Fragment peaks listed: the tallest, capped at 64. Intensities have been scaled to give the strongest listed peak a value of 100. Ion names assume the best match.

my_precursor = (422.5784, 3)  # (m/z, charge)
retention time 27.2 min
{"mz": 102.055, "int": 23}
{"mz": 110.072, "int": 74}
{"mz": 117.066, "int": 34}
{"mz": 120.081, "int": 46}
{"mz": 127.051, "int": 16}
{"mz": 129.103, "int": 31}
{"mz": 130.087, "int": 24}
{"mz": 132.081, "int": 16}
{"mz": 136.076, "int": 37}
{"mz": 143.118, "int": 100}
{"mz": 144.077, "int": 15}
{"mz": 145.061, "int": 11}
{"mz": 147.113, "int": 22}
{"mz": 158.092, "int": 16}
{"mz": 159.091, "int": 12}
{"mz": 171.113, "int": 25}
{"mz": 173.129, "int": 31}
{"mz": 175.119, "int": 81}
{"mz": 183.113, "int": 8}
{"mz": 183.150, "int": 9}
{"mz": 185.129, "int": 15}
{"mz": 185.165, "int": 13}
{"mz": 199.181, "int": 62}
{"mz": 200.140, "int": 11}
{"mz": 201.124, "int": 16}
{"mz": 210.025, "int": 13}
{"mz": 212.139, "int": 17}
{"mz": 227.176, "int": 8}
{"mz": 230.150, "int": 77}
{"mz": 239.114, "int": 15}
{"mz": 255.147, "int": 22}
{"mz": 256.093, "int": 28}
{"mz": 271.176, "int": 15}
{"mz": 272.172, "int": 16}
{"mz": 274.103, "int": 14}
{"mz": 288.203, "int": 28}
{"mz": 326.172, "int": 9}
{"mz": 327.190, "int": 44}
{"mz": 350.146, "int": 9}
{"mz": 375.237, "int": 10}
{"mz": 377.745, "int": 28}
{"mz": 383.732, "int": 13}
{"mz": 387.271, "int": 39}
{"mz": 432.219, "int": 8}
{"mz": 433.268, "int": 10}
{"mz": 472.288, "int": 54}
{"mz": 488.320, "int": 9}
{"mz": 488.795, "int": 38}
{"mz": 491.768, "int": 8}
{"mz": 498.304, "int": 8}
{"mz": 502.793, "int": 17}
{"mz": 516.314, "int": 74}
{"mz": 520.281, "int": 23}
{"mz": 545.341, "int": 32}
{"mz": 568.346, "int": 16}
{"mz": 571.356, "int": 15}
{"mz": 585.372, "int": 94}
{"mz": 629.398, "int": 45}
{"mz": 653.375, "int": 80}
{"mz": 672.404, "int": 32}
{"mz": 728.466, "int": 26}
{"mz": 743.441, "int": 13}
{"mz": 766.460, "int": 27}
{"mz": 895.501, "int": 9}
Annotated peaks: 175.119 (y1 +R), 288.203 (y2 +L), 387.271 (y3 +V), 516.314 (y4 +E), 653.375 (y5 +H), 327.190 (y5^2+), 766.460 (y6 +L), 383.732 (y6^2+), 895.501 (y7 +E), 491.768 (y8^2+ +S), 520.281 (y9^2+ +G), 227.176 (b2 +LL), 158.092 (y1-NH3), 271.176 (y2-NH3), 498.304 (y4-H2O), 199.181 (a2), 256.093 (internal GSE-H2O), 274.103 (internal GSE), 102.055 (immonium E), 110.072 (immonium H)
Best match: LLGSELHEVLR (confidence 99%)
Elemental formula: C56H96N16O17; Calculated mass: 1264.7139 Da; Error: -0.4 ppm; Share of listed intensity explained: 38%; Cleavages seen: 9 of 10; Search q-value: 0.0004

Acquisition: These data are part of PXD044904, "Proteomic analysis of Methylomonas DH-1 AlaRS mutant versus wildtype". This sample is of Methylomonas sp. origin. The sample: strain: DH-1; material: cells; medium: nitrate mineral salts medium with 20% methane. Proteolysis was carried out with trypsin. Mass spectrometer: Q Exactive Plus. Fragmentation method: HCD.